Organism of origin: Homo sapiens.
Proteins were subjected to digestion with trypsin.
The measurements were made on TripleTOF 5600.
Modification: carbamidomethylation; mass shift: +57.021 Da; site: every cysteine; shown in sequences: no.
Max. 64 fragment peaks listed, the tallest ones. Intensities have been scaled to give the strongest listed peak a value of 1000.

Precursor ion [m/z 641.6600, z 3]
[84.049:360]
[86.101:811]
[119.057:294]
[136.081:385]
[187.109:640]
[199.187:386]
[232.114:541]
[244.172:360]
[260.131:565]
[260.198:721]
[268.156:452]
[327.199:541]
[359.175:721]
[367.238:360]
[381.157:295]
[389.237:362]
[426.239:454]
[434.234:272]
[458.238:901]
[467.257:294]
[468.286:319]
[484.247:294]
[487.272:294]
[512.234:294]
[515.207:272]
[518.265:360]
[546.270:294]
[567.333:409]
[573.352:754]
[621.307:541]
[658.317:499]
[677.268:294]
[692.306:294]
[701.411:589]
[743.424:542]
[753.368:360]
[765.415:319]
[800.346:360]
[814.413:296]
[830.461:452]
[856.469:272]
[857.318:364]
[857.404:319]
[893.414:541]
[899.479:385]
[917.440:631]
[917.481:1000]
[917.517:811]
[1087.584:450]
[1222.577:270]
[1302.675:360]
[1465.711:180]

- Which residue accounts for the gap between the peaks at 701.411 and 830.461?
  gap=129.050; residue=glutamate (E); residue mass=129.043

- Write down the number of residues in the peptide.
  Number of residues: 18.

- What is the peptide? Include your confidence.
  VVCVYGGTGISEQIAELK
Chance of being right: 99%

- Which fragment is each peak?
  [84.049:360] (unknown)
[86.101:811] (unknown)
[119.057:294] (unknown)
[136.081:385] (unknown)
[187.109:640] (unknown)
[199.187:386] (unknown)
[232.114:541] (unknown)
[244.172:360] (unknown)
[260.131:565] (unknown)
[260.198:721] (y2)
[268.156:452] (unknown)
[327.199:541] (unknown)
[359.175:721] (b3)
[367.238:360] (unknown)
[381.157:295] (unknown)
[389.237:362] (y3)
[426.239:454] (unknown)
[434.234:272] (unknown)
[458.238:901] (b4)
[467.257:294] (unknown)
[468.286:319] (unknown)
[484.247:294] (unknown)
[487.272:294] (unknown)
[512.234:294] (unknown)
[515.207:272] (unknown)
[518.265:360] (unknown)
[546.270:294] (unknown)
[567.333:409] (unknown)
[573.352:754] (y5)
[621.307:541] (b5)
[658.317:499] (unknown)
[677.268:294] (unknown)
[692.306:294] (unknown)
[701.411:589] (y6)
[743.424:542] (unknown)
[753.368:360] (unknown)
[765.415:319] (unknown)
[800.346:360] (unknown)
[814.413:296] (unknown)
[830.461:452] (y7)
[856.469:272] (unknown)
[857.318:364] (unknown)
[857.404:319] (unknown)
[893.414:541] (b9)
[899.479:385] (y8-H2O)
[917.440:631] (unknown)
[917.481:1000] (y8)
[917.517:811] (unknown)
[1087.584:450] (y10)
[1222.577:270] (b12)
[1302.675:360] (y13)
[1465.711:180] (unknown)

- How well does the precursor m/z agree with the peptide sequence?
  Against the calculated m/z of 641.6679, the error is -12.3 ppm.

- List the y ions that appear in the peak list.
  y2, y3, y5, y6, y7, y8, y10 and y13.